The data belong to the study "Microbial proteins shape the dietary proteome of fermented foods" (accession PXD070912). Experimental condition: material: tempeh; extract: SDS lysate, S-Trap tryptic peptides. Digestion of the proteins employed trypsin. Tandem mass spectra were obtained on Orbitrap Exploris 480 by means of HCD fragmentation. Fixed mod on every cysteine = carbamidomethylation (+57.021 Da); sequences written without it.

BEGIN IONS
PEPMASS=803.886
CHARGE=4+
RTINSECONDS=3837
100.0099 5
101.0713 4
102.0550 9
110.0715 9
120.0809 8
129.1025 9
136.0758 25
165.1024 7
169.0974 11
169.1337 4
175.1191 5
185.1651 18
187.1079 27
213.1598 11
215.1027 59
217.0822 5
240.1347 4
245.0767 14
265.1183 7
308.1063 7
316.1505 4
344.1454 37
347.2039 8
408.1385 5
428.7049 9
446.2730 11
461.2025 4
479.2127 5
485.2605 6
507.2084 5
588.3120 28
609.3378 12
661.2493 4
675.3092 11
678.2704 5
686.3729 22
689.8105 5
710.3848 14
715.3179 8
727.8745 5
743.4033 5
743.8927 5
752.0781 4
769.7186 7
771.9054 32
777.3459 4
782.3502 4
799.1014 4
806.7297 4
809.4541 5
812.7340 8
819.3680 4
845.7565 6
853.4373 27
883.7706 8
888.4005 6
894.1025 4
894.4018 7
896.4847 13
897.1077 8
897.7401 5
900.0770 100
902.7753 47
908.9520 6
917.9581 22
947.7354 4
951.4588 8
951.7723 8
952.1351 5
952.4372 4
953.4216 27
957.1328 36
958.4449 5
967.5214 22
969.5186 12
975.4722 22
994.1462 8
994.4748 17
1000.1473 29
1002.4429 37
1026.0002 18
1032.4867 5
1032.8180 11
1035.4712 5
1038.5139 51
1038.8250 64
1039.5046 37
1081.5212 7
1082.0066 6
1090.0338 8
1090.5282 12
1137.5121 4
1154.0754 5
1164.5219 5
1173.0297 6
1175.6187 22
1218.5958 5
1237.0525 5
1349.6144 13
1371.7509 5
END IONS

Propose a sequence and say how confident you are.
VDEYGNVEKQTDEYGNPVHAASVTYVATR
Probability: 99%
Other possibilities: -

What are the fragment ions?
101.0713 [imm. Q] | 102.0550 [imm. E] | 110.0715 [imm. H] | 136.0758 [imm. Y] | 165.1024 [y3-H2O++] | 175.1191 [y1] | 187.1079 [a2] | 215.1027 [b2] | 217.0822 [TD internal] | 245.0767 [DE internal] | 265.1183 [TY internal] | 316.1505 [a3] | 344.1454 [b3] | 347.2039 [y3] | 408.1385 [DEY internal] | 446.2730 [y4] | 479.2127 [a4] | 507.2084 [b4] | 588.3120 [y11++] | 609.3378 [y5] | 661.2493 [b6-NH3] | 678.2704 [b6] | 686.3729 [y13++] | 689.8105 [b12++] | 710.3848 [y6] | 769.7186 [y21+++] | 771.9054 [y15++] | 777.3459 [b7] | 809.4541 [y7] | 812.7340 [y22+++] | 845.7565 [y23+++] | 853.4373 [y16++] | 883.7706 [y24+++] | 896.4847 [y8] | 902.7753 [y25+++] | 908.9520 [y17-H2O++] | 917.9581 [y17++] | 957.1328 [y26+++] | 967.5214 [y9] | 975.4722 [y18++] | 1000.1473 [y27+++] | 1026.0002 [y19++] | 1081.5212 [y20-NH3++] | 1090.0338 [y20++] | 1090.5282 [y20++ isotope] | 1154.0754 [y21++] | 1175.6187 [y11] | 1218.5958 [y22++] | 1371.7509 [y13]

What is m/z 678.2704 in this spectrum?
The ion b6 accounts for m/z 678.2704: the first 6 residues (VDEYGN), charge 1+.

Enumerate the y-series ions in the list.
y1, y3, y4, y5, y6, y7, y8, y9, y11, y13, y15, y16, y17, y18, y19, y20, y21, y22, y23, y24, y25, y26 and y27.

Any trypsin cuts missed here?
The count is 1, after K9.

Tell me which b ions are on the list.
b2, b3, b4, b6, b7 and b12.